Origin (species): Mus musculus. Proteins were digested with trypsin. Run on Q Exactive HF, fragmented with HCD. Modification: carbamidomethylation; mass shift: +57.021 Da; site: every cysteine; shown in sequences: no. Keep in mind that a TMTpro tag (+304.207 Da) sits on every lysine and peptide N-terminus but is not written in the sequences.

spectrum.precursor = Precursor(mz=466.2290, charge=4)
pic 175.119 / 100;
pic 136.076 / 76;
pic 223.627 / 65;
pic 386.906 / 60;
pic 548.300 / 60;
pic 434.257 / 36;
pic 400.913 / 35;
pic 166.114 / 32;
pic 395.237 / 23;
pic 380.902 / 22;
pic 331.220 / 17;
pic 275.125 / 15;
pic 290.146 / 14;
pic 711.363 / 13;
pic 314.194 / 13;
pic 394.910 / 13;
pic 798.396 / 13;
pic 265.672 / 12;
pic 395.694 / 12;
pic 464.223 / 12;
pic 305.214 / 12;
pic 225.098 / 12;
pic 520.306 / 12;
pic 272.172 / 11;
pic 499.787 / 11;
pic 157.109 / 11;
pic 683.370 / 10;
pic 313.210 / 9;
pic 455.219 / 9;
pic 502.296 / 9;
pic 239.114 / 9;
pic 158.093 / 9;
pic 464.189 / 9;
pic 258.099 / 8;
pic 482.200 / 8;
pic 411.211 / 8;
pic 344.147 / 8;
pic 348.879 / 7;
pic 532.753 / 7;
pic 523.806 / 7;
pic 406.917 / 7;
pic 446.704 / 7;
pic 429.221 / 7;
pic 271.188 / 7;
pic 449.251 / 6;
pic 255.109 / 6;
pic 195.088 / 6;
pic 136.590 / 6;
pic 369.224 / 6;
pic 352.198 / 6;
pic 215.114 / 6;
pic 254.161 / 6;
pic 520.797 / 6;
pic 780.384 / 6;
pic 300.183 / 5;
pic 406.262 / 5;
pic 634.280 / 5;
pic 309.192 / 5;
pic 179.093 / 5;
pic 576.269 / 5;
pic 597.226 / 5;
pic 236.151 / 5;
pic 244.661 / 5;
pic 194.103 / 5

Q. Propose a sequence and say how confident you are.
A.
1. ENYSHHTQDDRR, probability 0.99

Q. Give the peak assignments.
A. 175.119 -> y1, 331.220 -> y2, 166.114 -> y2 2+, 223.627 -> y3 2+, 395.694 -> y6 2+, 464.223 -> y7 2+, 532.753 -> y8 2+, 576.269 -> y9 2+, 434.257 -> b1, 548.300 -> b2, 711.363 -> b3, 798.396 -> b4, 157.109 -> y1-H2O, 158.093 -> y1-NH3, 313.210 -> y2-H2O, 314.194 -> y2-NH3, 429.221 -> y3-NH3, 215.114 -> y3-NH3 2+, 455.219 -> y7-H2O 2+, 780.384 -> b4-H2O, 406.262 -> a1, 520.306 -> a2, 683.370 -> a3, 225.098 -> internal-SH, 239.114 -> internal-HT, 275.125 -> internal-HH, 482.200 -> internal-HTQD, 136.076 -> immonium Y, 305.214 -> tag ion

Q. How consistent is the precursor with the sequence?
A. Calculation gives m/z 466.2270, hence an error of +4.4 ppm.

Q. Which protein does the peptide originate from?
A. TAF15 RNA polymerase II, TATA box binding protein (TBP)-associated factor (Taf15, Q8BQ46), residues 152 to 163.

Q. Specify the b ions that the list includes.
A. b1, b2, b3 and b4.